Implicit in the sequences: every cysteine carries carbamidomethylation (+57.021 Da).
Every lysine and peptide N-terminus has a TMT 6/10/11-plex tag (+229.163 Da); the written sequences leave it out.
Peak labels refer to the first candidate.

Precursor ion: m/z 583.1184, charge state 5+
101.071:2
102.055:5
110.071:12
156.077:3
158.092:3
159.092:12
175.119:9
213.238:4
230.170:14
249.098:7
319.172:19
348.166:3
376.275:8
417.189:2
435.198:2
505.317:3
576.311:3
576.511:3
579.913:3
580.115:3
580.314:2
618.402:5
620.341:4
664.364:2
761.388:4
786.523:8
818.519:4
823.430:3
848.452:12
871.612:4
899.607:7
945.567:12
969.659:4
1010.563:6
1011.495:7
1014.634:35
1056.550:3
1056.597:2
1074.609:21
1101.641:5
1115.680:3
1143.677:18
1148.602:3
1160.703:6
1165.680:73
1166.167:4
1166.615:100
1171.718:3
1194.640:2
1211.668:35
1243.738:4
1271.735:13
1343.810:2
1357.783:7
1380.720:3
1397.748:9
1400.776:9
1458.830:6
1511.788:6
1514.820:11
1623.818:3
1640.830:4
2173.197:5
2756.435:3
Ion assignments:
101.07 → Q immonium
102.06 → E immonium
110.07 → H immonium
158.09 → y1-NH3
159.09 → W immonium
175.12 → y1
230.17 → tag ion
786.52 → b4
871.61 → a5
899.61 → b5
945.57 → y6
1014.63 → b6
1056.60 → y7-H2O
1074.61 → y7
1115.68 → a7
1143.68 → b7
1194.64 → y8-NH3
1211.67 → y8
1243.74 → a8
1271.74 → b8
1380.72 → y9-NH3
1397.75 → y9
1400.78 → b9
1511.79 → y10
1514.82 → b10
1623.82 → y11-NH3
1640.83 → y11
Ranked matches:
  KAAGIDEQENWHEGKENIR (secure, 99%)
Molecular formula: C118[13C]12H206N33[15N]3O39 | Monoisotopic mass: 2910.5557 Da | Precursor error: -0.0 ppm | Backbone bonds with an ion: 11 of 18 | Protein: Cytosol aminopeptidase (LAP3, P28838) | Protein positions: 104-122 | Organism: Homo sapiens | Neutral mass: 2910.556 Da | Order not fixed by the main ion series: K1-G4, G14-I18

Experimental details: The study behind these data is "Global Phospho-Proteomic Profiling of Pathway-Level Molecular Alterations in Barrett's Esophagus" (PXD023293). Sample species: Homo sapiens. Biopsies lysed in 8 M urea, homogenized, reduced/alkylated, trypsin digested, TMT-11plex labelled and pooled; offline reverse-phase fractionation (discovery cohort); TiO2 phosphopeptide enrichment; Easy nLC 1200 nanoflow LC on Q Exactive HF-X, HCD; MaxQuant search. Sample conditions: material: esophageal biopsy; multiplexed: Barrett's esophagus, paired adjacent normal and non-Barrett's control biopsies. Digestion was done with trypsin. Instrument: Q Exactive HF-X. Fragments with a clear isotope pattern were recalculated as singly charged ions.